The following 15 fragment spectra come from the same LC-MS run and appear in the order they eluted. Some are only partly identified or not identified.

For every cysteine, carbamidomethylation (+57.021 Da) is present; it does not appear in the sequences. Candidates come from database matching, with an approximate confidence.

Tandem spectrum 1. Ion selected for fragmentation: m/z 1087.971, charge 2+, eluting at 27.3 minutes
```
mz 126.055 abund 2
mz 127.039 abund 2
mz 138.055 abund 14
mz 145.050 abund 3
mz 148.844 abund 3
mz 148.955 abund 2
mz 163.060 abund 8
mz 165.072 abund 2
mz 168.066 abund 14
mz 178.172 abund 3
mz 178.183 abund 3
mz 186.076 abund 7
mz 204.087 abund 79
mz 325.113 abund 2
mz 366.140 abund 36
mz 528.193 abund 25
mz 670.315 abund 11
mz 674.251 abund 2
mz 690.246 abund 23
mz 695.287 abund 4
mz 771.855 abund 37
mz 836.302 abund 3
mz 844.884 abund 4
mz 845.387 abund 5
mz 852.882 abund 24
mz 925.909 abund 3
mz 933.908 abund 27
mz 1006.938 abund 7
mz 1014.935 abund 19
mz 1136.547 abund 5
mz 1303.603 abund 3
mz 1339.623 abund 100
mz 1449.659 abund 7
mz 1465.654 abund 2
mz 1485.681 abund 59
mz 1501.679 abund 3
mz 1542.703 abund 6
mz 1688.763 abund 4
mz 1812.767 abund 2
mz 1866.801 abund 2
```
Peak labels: nothing assigned
Best match: unassigned

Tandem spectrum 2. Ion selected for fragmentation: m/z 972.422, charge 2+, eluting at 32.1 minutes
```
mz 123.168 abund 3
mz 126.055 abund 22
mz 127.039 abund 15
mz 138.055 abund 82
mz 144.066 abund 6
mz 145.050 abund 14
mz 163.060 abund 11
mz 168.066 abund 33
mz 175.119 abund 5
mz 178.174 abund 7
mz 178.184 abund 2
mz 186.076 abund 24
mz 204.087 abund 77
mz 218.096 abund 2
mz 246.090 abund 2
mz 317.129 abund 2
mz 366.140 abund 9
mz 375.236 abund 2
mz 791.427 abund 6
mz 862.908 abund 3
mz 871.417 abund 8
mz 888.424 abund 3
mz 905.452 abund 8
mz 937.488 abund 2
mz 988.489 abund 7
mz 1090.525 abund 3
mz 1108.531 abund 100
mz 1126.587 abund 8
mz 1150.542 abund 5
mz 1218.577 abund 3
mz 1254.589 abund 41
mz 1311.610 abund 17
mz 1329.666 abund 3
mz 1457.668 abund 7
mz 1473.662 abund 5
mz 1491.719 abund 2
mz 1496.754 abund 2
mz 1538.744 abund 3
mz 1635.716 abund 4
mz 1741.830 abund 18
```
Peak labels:
| m/z | ion |
|---|---|
| 175.119 | y1 |
| 375.236 | y3 |
| 138.055 | oxonium HexNAc fragment |
| 144.066 | oxonium HexNAc fragment |
| 168.066 | oxonium HexNAc-2H2O |
| 186.076 | oxonium HexNAc-H2O |
| 204.087 | oxonium HexNAc |
| 366.140 | oxonium HexHexNAc |
| 905.452 | Y0 |
| 1108.531 | Y1 |
| 1254.589 | Y1+Fuc |
| 1311.610 | Y2 |
| 1457.668 | Y2+Fuc |
| 1473.662 | Y3 |
| 1635.716 | Y4 |
Best match: AMDN[Glycan:HexNAc2Hex3Fuc1]VTVR
Reliability: strong, 90%
Monoisotopic mass: 1942.8188 Da; Backbone bonds with an ion: 2 of 7

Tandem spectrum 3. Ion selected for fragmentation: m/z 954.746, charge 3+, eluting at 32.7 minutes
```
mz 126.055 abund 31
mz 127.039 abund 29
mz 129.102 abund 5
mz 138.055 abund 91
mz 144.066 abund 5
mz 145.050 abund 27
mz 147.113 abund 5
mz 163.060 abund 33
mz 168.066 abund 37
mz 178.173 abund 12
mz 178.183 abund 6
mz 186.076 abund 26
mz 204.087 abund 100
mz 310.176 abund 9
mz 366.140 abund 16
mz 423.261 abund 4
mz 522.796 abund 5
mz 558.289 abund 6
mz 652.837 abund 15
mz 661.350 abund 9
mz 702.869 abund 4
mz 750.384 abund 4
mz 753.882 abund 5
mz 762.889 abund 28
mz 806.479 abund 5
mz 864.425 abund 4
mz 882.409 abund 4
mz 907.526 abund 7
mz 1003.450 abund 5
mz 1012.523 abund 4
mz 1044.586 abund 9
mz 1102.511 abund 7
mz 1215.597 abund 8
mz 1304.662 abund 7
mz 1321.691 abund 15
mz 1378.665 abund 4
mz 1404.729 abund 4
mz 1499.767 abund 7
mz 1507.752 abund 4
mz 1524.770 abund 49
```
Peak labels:
| m/z | ion |
|---|---|
| 147.113 | y1 |
| 310.176 | y2 |
| 423.261 | y3 |
| 806.479 | y7 |
| 907.526 | y8 |
| 1044.586 | y9 |
| 522.796 | y9(2+) |
| 1012.523 | b9 |
| 129.102 | y1-18 |
| 882.409 | b8-17 |
| 138.055 | oxonium HexNAc fragment |
| 144.066 | oxonium HexNAc fragment |
| 168.066 | oxonium HexNAc-2H2O |
| 186.076 | oxonium HexNAc-H2O |
| 204.087 | oxonium HexNAc |
| 366.140 | oxonium HexHexNAc |
| 661.350 | Y0(2+) |
| 762.889 | Y1(2+) |
| 864.425 | Y2(2+) |
| 1321.691 | Y0 |
| 1524.770 | Y1 |
Best match: YN[Glycan:HexNAc2Hex7]HTGQVVIYK
Reliability: strong, 90%
Monoisotopic mass: 2861.2111 Da; Backbone bonds with an ion: 6 of 10; Species: Mus musculus

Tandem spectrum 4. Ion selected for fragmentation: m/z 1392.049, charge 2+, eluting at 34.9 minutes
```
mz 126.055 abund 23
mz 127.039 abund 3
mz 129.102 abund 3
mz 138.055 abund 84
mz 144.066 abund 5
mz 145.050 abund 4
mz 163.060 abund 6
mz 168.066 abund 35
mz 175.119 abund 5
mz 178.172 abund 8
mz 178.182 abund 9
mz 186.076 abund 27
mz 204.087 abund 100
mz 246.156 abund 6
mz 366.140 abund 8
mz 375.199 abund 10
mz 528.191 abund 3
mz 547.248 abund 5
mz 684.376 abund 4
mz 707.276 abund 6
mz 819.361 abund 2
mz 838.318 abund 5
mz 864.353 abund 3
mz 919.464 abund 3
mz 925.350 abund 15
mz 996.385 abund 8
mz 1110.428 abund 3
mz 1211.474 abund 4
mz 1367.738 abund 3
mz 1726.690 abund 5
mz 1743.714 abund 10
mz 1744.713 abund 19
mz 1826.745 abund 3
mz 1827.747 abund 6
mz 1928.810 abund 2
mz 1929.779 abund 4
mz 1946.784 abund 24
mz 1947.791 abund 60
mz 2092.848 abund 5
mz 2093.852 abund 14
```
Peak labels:
| m/z | ion |
|---|---|
| 175.119 | y1 |
| 246.156 | y2 |
| 375.199 | y3 |
| 547.248 | y5 |
| 707.276 | y6 |
| 838.318 | y7 |
| 925.350 | y8 |
| 996.385 | y9 |
| 1110.428 | y10 |
| 1211.474 | y11 |
| 819.361 | b8 |
| 138.055 | oxonium HexNAc fragment |
| 144.066 | oxonium HexNAc fragment |
| 168.066 | oxonium HexNAc-2H2O |
| 186.076 | oxonium HexNAc-H2O |
| 204.087 | oxonium HexNAc |
| 366.140 | oxonium HexHexNAc |
| 528.191 | oxonium Hex2HexNAc |
| 1743.714 | Y0 |
| 1946.784 | Y1 |
| 2092.848 | Y1+Fuc |
| 1744.713 | Y0 iso1 |
| 1947.791 | Y1 iso1 |
| 2093.852 | Y1+Fuc iso1 |
Best match: LTSCATN[Glycan:HexNAc2Hex3Fuc1]ASMCGDEAR isolated at M+1
Reliability: strong, 90%
Monoisotopic mass: 2781.0773 Da; Backbone bonds with an ion: 10 of 15; Species: Mus musculus

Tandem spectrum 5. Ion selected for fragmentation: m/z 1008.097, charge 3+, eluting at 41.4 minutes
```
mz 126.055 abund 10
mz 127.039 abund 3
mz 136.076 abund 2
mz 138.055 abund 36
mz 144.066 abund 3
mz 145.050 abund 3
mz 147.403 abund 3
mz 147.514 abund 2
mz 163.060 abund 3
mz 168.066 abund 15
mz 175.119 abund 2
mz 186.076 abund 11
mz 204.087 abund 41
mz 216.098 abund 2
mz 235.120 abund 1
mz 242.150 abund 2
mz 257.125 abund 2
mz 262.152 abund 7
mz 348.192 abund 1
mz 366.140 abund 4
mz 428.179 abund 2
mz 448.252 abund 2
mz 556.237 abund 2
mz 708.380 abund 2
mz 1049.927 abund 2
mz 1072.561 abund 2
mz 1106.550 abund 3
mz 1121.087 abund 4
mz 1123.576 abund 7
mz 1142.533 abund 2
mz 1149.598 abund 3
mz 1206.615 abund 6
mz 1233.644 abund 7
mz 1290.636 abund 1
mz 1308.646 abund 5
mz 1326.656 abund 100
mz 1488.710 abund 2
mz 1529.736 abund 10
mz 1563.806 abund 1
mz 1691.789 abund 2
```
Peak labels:
| m/z | ion |
|---|---|
| 175.119 | y1 |
| 262.152 | y2 |
| 348.192 | b3 |
| 138.055 | oxonium HexNAc fragment |
| 144.066 | oxonium HexNAc fragment |
| 168.066 | oxonium HexNAc-2H2O |
| 186.076 | oxonium HexNAc-H2O |
| 204.087 | oxonium HexNAc |
| 366.140 | oxonium HexHexNAc |
| 1123.576 | Y0 |
| 1326.656 | Y1 |
| 1529.736 | Y2 |
| 1691.789 | Y3 |
| 136.076 | immonium Y |
Best match: LAYATINDSR with an N-glycan of about 1899 Da, composition not settled
Reliability: strong, 90%

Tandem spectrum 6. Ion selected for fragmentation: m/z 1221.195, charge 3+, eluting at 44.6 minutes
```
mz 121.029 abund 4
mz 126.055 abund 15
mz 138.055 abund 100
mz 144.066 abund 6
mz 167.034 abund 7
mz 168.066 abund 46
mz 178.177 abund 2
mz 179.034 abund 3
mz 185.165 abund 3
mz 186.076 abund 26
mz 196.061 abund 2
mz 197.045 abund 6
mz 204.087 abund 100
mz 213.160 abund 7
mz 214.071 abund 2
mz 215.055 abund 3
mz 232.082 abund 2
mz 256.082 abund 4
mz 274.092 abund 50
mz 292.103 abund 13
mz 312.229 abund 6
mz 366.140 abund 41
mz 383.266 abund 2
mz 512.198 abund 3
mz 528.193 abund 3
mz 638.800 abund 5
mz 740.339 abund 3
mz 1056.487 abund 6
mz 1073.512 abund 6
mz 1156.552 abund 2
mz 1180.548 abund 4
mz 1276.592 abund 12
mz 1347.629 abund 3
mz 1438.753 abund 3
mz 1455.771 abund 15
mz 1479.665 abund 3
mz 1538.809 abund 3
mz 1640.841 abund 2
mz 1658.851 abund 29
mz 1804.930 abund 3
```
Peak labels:
| m/z | ion |
|---|---|
| 1073.512 | y10 |
| 213.160 | b2 |
| 312.229 | b3 |
| 383.266 | b4 |
| 1056.487 | y10-17 |
| 185.165 | a2 |
| 138.055 | oxonium HexNAc fragment |
| 144.066 | oxonium HexNAc fragment |
| 168.066 | oxonium HexNAc-2H2O |
| 186.076 | oxonium HexNAc-H2O |
| 204.087 | oxonium HexNAc |
| 274.092 | oxonium NeuAc-H2O |
| 292.103 | oxonium NeuAc |
| 366.140 | oxonium HexHexNAc |
| 512.198 | oxonium HexHexNAcFuc |
| 528.193 | oxonium Hex2HexNAc |
| 1455.771 | Y0 |
| 1658.851 | Y1 |
| 1804.930 | Y1+Fuc |
Best match: VLVAPPSEEANTTK plus an N-glycan near 2206 Da; its composition is open
Reliability: strong, 90%

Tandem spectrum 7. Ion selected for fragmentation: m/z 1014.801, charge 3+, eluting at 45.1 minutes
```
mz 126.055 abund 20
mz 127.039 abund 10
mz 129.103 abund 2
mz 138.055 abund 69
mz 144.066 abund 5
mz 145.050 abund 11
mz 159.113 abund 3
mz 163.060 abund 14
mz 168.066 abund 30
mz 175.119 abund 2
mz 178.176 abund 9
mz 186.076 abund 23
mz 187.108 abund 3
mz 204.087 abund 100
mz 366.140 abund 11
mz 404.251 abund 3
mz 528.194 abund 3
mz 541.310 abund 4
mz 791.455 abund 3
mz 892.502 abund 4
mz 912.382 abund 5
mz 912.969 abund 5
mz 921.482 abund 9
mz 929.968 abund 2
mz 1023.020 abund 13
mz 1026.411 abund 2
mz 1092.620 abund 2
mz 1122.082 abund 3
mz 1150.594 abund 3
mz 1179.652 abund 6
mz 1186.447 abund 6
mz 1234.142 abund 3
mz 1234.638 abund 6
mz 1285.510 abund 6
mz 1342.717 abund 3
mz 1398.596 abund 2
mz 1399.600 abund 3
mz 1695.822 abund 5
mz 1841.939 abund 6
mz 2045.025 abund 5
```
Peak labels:
| m/z | ion |
|---|---|
| 159.113 | y3(2+) |
| 404.251 | y4 |
| 541.310 | y5 |
| 791.455 | y7 |
| 892.502 | y8 |
| 1092.620 | y10 |
| 1179.652 | y11 |
| 1342.717 | y12 |
| 187.108 | b2 |
| 129.103 | y1-18 |
| 138.055 | oxonium HexNAc fragment |
| 144.066 | oxonium HexNAc fragment |
| 168.066 | oxonium HexNAc-2H2O |
| 186.076 | oxonium HexNAc-H2O |
| 204.087 | oxonium HexNAc |
| 366.140 | oxonium HexHexNAc |
| 528.194 | oxonium Hex2HexNAc |
| 921.482 | Y0(2+) |
| 1023.020 | Y1(2+) |
| 1841.939 | Y0 |
| 2045.025 | Y1 |
Best match: SVAQNYSSITHLHSIGK with an N-glycan of about 1200 Da, composition not settled
Reliability: strong, 90%

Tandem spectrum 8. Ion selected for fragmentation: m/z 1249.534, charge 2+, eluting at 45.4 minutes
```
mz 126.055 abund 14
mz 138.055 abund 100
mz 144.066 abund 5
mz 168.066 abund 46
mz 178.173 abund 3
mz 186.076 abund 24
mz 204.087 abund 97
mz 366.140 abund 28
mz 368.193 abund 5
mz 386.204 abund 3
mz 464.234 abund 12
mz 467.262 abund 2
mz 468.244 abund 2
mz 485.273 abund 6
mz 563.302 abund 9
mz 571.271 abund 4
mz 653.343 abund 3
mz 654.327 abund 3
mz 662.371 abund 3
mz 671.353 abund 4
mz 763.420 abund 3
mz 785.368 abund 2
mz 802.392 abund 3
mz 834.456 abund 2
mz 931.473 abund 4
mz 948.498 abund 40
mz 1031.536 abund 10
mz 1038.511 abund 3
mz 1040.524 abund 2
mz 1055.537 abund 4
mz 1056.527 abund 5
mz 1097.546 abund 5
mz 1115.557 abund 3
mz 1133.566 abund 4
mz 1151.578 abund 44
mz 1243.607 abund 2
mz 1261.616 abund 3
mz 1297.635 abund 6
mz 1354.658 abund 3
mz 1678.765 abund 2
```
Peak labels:
| m/z | ion |
|---|---|
| 464.234 | y3 |
| 563.302 | y4 |
| 662.371 | y5 |
| 763.420 | y6 |
| 834.456 | y7 |
| 386.204 | b4 |
| 485.273 | b5 |
| 671.353 | b6 |
| 802.392 | b7 |
| 368.193 | b4-18 |
| 467.262 | b5-18 |
| 468.244 | b5-17 |
| 653.343 | b6-18 |
| 654.327 | b6-17 |
| 785.368 | b7-17 |
| 138.055 | oxonium HexNAc fragment |
| 144.066 | oxonium HexNAc fragment |
| 168.066 | oxonium HexNAc-2H2O |
| 186.076 | oxonium HexNAc-H2O |
| 204.087 | oxonium HexNAc |
| 366.140 | oxonium HexHexNAc |
| 948.498 | Y0 |
| 1151.578 | Y1 |
| 1297.635 | Y1+Fuc |
| 1354.658 | Y2 |
| 1678.765 | Y4 |
Best match: NATVVWMK carrying about 1550 Da of N-glycan of unsettled composition
Reliability: strong, 90%

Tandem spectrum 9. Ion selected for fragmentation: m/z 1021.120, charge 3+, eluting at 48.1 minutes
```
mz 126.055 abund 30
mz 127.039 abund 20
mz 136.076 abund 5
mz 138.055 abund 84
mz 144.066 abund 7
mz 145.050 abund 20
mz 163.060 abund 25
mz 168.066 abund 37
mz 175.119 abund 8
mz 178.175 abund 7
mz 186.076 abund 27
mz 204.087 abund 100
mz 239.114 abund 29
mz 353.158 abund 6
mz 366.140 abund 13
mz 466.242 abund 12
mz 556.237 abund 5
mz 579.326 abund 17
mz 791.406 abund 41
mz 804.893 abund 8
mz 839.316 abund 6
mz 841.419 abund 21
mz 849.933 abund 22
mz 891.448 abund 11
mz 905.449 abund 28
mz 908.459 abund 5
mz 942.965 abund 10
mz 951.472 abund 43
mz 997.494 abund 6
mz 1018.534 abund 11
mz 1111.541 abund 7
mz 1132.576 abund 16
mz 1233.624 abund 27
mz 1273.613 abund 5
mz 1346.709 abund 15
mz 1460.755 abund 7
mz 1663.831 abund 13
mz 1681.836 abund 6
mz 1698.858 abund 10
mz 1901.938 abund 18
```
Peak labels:
| m/z | ion |
|---|---|
| 175.119 | y1 |
| 579.326 | y4 |
| 791.406 | y6 |
| 905.449 | y7 |
| 1018.534 | y8 |
| 1132.576 | y9 |
| 1346.709 | y11 |
| 1460.755 | y12 |
| 239.114 | b2 |
| 353.158 | b3 |
| 466.242 | b4 |
| 908.459 | b8 |
| 1233.624 | b11 |
| 138.055 | oxonium HexNAc fragment |
| 144.066 | oxonium HexNAc fragment |
| 168.066 | oxonium HexNAc-2H2O |
| 186.076 | oxonium HexNAc-H2O |
| 204.087 | oxonium HexNAc |
| 366.140 | oxonium HexHexNAc |
| 849.933 | Y0(2+) |
| 951.472 | Y1(2+) |
| 1698.858 | Y0 |
| 1901.938 | Y1 |
| 136.076 | immonium Y |
Best match: THNLTNLNPDLQYR with an N-glycan of about 1362 Da, composition not settled
Reliability: strong, 90%

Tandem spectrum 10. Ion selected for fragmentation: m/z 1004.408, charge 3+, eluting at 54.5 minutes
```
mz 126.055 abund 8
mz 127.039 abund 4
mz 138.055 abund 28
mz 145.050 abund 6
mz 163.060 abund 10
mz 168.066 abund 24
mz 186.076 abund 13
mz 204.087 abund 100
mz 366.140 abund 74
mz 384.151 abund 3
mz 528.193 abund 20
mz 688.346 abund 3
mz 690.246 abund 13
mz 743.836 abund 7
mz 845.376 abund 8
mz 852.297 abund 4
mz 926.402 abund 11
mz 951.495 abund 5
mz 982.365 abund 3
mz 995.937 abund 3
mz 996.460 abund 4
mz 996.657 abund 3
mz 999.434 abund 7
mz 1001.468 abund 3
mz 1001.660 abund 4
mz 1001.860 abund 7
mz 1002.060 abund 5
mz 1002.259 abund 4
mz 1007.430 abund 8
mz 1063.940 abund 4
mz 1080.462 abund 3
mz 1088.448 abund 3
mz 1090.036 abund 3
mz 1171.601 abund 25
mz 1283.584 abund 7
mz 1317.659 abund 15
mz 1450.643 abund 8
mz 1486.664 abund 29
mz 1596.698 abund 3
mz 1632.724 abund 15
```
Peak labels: nothing assigned
Best match: unknown

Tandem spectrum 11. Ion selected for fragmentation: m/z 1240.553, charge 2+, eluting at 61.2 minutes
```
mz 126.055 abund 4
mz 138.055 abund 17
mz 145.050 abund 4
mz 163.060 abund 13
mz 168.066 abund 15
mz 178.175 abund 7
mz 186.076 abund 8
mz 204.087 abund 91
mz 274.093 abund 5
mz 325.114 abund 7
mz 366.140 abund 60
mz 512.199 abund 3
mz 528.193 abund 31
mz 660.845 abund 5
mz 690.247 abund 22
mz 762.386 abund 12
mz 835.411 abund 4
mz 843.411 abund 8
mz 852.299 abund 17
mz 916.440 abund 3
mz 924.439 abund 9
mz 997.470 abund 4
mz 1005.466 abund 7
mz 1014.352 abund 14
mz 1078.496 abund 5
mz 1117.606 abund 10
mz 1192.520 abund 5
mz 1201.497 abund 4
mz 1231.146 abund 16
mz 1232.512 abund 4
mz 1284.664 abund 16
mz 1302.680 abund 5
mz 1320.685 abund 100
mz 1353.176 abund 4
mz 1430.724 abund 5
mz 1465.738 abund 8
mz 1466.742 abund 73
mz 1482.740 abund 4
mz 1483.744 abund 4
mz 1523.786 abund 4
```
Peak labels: nothing assigned
Best match: none found

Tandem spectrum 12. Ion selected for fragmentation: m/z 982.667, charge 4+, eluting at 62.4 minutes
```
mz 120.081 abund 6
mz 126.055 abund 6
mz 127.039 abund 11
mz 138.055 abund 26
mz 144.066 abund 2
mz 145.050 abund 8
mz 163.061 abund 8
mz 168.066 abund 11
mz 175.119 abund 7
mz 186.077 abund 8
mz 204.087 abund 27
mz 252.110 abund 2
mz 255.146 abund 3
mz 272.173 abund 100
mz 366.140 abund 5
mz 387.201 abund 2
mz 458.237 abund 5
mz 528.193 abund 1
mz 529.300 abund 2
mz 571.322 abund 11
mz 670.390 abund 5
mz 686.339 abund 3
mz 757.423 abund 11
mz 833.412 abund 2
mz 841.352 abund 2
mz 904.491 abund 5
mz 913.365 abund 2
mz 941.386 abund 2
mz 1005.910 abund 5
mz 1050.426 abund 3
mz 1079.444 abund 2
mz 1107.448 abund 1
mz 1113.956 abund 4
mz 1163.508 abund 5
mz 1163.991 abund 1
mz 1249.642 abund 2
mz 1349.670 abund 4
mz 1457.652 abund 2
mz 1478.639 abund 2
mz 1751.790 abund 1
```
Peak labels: nothing assigned
Best match: no confident match

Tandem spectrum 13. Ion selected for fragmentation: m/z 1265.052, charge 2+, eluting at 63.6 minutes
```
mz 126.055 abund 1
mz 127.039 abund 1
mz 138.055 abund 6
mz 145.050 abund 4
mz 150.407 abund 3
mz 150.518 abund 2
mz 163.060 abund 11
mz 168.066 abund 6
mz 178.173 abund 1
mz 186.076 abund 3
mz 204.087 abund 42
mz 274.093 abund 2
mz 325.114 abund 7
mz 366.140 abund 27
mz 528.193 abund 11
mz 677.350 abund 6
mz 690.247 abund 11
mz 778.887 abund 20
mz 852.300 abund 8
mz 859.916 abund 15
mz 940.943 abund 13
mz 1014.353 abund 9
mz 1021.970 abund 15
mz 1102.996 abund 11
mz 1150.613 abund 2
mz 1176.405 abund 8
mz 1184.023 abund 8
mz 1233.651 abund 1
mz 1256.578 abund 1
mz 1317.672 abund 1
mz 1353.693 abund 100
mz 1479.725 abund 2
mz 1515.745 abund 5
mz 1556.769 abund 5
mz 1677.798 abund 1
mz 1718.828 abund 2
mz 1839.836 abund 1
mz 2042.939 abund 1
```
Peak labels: nothing assigned
Best match: unidentified

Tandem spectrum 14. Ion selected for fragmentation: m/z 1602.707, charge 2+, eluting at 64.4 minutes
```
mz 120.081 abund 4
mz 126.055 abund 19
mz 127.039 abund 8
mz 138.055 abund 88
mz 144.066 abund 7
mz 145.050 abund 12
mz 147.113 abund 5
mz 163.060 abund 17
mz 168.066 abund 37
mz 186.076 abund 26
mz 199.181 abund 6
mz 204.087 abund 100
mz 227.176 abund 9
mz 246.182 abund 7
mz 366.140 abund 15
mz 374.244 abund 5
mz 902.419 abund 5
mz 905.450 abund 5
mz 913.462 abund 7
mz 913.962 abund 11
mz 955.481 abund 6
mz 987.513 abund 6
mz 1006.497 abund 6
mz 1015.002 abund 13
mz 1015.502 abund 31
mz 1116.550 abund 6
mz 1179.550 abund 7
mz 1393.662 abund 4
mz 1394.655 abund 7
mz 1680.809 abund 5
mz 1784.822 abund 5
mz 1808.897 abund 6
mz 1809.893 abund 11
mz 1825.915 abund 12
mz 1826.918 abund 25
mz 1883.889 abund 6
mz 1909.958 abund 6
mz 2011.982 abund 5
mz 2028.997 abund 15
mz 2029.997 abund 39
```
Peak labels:
| m/z | ion |
|---|---|
| 147.113 | y1 |
| 246.182 | y2 |
| 227.176 | b2 |
| 374.244 | b3 |
| 1179.550 | b9 |
| 199.181 | a2 |
| 138.055 | oxonium HexNAc fragment |
| 144.066 | oxonium HexNAc fragment |
| 168.066 | oxonium HexNAc-2H2O |
| 186.076 | oxonium HexNAc-H2O |
| 204.087 | oxonium HexNAc |
| 366.140 | oxonium HexHexNAc |
| 1015.002 | Y1(2+) |
| 1116.550 | Y2(2+) |
| 1825.915 | Y0 |
| 2028.997 | Y1 |
| 120.081 | immonium F |
| 1015.502 | Y1(2+) iso1 |
| 1826.918 | Y0 iso1 |
Best match: LLFFDNYEHN[Glycan:HexNAc2Hex6]TSVVK
Reliability: strong, 90%
Monoisotopic mass: 3203.3803 Da; Backbone bonds with an ion: 5 of 14

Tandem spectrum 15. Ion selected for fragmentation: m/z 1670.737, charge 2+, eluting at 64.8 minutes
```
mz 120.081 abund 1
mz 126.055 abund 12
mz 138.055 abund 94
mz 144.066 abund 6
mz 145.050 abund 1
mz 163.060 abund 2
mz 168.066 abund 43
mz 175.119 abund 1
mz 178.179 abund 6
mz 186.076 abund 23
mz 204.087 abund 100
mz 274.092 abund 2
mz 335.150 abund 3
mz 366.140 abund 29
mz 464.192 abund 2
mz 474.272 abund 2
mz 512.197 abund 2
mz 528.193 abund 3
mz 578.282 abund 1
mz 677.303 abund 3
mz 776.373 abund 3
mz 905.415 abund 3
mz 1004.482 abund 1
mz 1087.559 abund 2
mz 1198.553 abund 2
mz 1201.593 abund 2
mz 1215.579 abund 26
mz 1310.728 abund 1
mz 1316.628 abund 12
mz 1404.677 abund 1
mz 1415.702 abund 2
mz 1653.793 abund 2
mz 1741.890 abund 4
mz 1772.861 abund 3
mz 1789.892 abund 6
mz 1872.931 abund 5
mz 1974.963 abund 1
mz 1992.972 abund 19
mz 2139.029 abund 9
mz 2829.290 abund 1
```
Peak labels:
| m/z | ion |
|---|---|
| 175.119 | y1 |
| 335.150 | y2 |
| 464.192 | y3 |
| 677.303 | y5 |
| 776.373 | y6 |
| 905.415 | y7 |
| 1004.482 | y8 |
| 1215.579 | y10 |
| 1316.628 | y11 |
| 1415.702 | y12 |
| 474.272 | b4 |
| 1198.553 | y10-17 |
| 138.055 | oxonium HexNAc fragment |
| 144.066 | oxonium HexNAc fragment |
| 168.066 | oxonium HexNAc-2H2O |
| 186.076 | oxonium HexNAc-H2O |
| 204.087 | oxonium HexNAc |
| 366.140 | oxonium HexHexNAc |
| 512.197 | oxonium HexHexNAcFuc |
| 528.193 | oxonium Hex2HexNAc |
| 1789.892 | Y0 |
| 1992.972 | Y1 |
| 2139.029 | Y1+Fuc |
| 120.081 | immonium F |
Best match: FLNVTPNVEVNVECR plus an N-glycan near 1550 Da; its composition is open, taking the precursor as the M+1 isotope peak
Reliability: strong, 90%

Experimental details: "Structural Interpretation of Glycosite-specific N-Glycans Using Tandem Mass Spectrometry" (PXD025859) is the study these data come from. The study develops StrucGP, an algorithm for interpreting site-specific N-glycan structures on intact glycopeptides from tandem mass spectra. Intact glycopeptides from mouse brain, Drosophila cells and a mixture of four standard glycoproteins were analysed, using different combinations of desalting and enrichment columns and exoglycosidase digestions (sialidase, fucosidase, hexosaminidase, galactosidase) to validate the structure assignments. Recorded for this sample: organism: Mus musculus; material: brain; treatment: hexosaminidase. The sample was digested using trypsin. The fragmentation method was HCD, and the measurements were made on Orbitrap Fusion Lumos.